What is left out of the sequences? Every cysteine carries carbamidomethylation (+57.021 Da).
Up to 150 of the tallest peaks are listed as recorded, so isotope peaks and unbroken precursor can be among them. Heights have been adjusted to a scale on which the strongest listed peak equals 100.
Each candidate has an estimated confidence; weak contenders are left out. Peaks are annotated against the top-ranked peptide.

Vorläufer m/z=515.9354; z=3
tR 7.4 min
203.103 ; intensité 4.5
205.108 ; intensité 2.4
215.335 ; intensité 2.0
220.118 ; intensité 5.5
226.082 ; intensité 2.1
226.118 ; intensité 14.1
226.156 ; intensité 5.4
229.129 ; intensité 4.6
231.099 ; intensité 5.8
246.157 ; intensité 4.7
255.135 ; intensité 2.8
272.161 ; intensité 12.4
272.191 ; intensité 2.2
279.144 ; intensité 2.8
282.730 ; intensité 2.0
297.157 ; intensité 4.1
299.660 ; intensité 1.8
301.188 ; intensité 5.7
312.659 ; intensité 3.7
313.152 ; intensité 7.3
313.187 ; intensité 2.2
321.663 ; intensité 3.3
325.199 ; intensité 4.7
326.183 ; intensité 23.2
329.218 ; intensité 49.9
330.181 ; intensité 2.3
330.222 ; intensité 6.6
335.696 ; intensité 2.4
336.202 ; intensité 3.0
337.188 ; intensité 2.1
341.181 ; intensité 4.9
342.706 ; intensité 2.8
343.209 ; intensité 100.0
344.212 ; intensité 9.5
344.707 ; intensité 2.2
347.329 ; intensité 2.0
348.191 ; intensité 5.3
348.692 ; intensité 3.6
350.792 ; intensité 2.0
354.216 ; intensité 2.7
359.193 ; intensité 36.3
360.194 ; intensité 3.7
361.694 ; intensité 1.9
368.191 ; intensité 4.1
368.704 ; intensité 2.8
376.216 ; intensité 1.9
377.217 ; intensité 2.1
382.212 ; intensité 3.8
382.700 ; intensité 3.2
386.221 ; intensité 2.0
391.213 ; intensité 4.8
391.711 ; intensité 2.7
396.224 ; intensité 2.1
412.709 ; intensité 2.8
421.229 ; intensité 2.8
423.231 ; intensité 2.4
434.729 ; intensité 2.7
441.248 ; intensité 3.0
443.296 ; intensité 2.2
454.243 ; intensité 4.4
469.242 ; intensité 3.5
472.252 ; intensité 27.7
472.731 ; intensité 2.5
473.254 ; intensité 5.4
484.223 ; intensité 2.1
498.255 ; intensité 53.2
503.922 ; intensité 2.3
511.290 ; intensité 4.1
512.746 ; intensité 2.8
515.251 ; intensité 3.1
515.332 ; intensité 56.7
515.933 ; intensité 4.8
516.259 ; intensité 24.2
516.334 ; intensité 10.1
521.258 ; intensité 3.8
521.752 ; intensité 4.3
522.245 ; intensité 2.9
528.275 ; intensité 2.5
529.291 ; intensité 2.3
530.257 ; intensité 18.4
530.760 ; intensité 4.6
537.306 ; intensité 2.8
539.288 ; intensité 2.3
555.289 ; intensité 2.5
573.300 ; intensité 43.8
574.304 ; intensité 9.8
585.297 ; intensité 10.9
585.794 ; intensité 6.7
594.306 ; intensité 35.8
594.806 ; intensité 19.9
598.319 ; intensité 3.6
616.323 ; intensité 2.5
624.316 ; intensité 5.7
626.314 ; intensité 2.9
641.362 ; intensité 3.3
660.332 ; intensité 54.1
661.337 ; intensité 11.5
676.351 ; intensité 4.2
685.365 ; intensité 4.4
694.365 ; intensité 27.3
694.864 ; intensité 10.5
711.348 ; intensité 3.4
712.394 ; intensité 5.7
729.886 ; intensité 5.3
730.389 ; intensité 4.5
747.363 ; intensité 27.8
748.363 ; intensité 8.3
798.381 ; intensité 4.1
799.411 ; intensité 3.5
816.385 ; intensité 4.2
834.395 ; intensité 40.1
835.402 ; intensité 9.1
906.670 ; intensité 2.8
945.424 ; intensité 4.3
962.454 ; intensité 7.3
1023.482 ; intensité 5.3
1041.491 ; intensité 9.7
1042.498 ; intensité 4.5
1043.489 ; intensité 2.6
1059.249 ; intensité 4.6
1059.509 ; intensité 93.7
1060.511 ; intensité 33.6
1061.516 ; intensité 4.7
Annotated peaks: int. TE-CO 203.103, int. PQ 226.118, int. KP 226.156, y(2)-NH3 229.129, int. TE 231.099, y(2) 246.157, int. AK[Lactyl] 272.161, int. PQS 313.152, y(6)-H2O²⁺ 321.663, y(3)-H2O 325.199, y(3)-NH3 326.183, int. K[Lactyl]K 329.218, int. K[Lactyl]K+i 330.222, b(3)-H2O 341.181, y(3) 343.209, y(3)+i 344.212, b(6)-NH3²⁺ 348.191, b(6)-NH3²⁺+i 348.692, int. KPQ 354.216, b(3) 359.193, b(3)+i 360.194, b(7)-H2O²⁺ 391.213, b(7)-H2O²⁺+i 391.711, b(8)-H2O²⁺ 434.729, int. KPQS 441.248, y(4)-H2O 454.243, y(4) 472.252, y(4)+i 473.254, prec³⁺ 515.933, y(10)²⁺ 530.257, y(10)²⁺+i 530.760, y(5)-H2O 555.289, y(5) 573.300, y(5)+i 574.304, y(11)-H2O²⁺ 585.297, y(11)-H2O²⁺+i 585.794, y(11)²⁺ 594.306, y(11)²⁺+i 594.806, y(6) 660.332, y(6)+i 661.337, y(12)²⁺ 694.365, y(12)²⁺+i 694.864, b(6) 712.394, y(13)²⁺ 729.886, y(13)²⁺+i 730.389, y(7) 747.363, y(7)+i 748.363, y(8)-H2O 816.385, y(8) 834.395, y(8)+i 835.402, y(9)-NH3 945.424, y(9) 962.454, y(10)-H2O 1041.491, y(10)-H2O+i 1042.498, y(10) 1059.509, y(10)+i 1060.511, y(10)+2i 1061.516
Ranked matches:
* SAK[Lactyl]KPQSSSTEPAR	75%
Observed mass: 1544.784 Da

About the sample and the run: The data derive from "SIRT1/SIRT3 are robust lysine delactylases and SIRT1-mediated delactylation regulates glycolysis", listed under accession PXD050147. The origin of the sample is Homo sapiens. Conditions of this sample: strain: HepG2; material: cells; health: hepatoblastoma; genotype: SIRT1 knockout; extract: lysine lactylation peptide enrichment (pan anti-Kla). Protein digestion was performed with trypsin. MS instrument: Q Exactive HF | fragmentation: HCD.